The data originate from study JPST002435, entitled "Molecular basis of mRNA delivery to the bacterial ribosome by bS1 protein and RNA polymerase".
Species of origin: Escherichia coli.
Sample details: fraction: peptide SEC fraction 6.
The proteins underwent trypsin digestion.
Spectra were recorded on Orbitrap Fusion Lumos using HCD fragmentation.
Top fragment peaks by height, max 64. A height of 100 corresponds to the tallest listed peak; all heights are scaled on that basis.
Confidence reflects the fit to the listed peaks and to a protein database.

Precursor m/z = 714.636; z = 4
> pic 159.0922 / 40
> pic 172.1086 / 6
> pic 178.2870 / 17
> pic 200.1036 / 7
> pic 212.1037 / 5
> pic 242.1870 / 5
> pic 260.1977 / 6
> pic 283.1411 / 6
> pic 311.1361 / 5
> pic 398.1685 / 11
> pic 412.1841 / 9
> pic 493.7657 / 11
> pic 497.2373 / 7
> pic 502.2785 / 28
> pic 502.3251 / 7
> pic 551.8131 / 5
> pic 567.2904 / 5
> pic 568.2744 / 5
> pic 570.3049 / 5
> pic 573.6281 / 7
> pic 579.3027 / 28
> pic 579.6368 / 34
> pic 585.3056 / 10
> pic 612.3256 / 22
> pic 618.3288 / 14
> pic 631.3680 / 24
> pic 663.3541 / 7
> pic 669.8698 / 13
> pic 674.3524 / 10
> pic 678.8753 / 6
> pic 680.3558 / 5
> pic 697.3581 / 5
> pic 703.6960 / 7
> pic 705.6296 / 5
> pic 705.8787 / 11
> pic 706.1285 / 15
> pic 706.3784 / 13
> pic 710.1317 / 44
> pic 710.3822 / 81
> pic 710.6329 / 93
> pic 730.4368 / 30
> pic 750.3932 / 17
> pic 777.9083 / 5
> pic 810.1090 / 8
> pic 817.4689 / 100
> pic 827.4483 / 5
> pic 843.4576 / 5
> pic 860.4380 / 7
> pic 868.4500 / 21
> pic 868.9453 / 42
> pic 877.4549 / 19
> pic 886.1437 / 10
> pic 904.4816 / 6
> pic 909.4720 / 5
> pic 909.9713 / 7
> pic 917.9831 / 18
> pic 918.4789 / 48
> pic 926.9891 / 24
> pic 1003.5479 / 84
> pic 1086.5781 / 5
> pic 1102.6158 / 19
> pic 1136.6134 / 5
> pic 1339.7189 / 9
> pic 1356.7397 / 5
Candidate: QAGATGVVTALHHIPNGEVWSVEEILK
Estimated confidence: 90%
Runners-up: none found
Mods: none
Theoretical neutral mass: 2854.4977 Da
Bond coverage: 12 of 26
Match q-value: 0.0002
Taxon: Escherichia coli
Measured neutral mass: 2854.515 Da
Explained peaks: [(260.1977, "y2"), (502.3251, "y4"), (631.3680, "y5"), (730.4368, "y6"), (817.4689, "y7"), (1003.5479, "y8"), (502.2785, "y8^2+"), (1102.6158, "y9"), (551.8131, "y9^2+"), (750.3932, "y13^2+"), (1086.5781, "y19^2+"), (843.4576, "y23^3+"), (886.1437, "y25^3+"), (200.1036, "b2"), (585.3056, "b7"), (1356.7397, "b14"), (678.8753, "b14^2+"), (877.4549, "b18^2+"), (926.9891, "b19^2+"), (618.3288, "b19^3+"), (680.3558, "b20^3+"), (242.1870, "y2-18"), (493.7657, "y8-17^2+"), (311.1361, "b4-17"), (412.1841, "b5-17"), (567.2904, "b7-18"), (568.2744, "b7-17"), (1339.7189, "b14-17"), (669.8698, "b14-18^2+"), (868.4500, "b18-18^2+"), (868.9453, "b18-17^2+"), (917.9831, "b19-18^2+"), (918.4789, "b19-17^2+"), (172.1086, "a2"), (710.1317, "prec-18^4+"), (710.3822, "prec-17^4+"), (212.1037, "int. PN"), (398.1685, "int. PNGE"), (497.2373, "int. PNGEV"), (159.0922, "Imm-W"), (710.6329, "prec-17^4+ iso1")]